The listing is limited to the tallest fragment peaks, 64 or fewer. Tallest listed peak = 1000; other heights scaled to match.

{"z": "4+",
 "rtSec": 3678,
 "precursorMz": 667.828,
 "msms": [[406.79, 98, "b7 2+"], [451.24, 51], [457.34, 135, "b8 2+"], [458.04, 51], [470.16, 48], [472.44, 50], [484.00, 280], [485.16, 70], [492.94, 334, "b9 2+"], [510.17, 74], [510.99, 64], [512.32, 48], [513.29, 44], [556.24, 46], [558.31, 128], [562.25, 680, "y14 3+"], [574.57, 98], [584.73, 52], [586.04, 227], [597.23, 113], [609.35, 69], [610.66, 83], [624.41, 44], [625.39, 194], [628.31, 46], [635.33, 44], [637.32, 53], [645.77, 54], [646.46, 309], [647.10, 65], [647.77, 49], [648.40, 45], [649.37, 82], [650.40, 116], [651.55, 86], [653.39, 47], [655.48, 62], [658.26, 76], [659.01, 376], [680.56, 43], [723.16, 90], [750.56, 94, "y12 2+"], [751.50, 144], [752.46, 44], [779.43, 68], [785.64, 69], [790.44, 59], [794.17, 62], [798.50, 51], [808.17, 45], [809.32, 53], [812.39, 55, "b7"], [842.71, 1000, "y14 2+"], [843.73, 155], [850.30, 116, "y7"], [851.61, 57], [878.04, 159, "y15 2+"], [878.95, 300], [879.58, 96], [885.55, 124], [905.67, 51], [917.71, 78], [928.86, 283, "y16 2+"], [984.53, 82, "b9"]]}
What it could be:
  KGHYLNVTAPSPEEMYERAEFAK at M+1 (less likely)
Neutral mass: 2667.283 Da (M+1 peak)

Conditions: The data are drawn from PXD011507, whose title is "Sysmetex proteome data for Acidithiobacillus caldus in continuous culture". The sample under study is from Acidithiobacillus caldus. Conditions of this sample: strain: DSM 8584; genome: GCF_000175575.2; setting: axenic continuous culture, 38 °C; medium: Mackintosh basal salt medium with 5 mM potassium tetrathionate, pH 2.0. Digestion of the proteins employed trypsin. Fragment spectra were generated by CID and measured on LTQ Orbitrap Elite. Fragment m/z values are accurate only to about 0.5.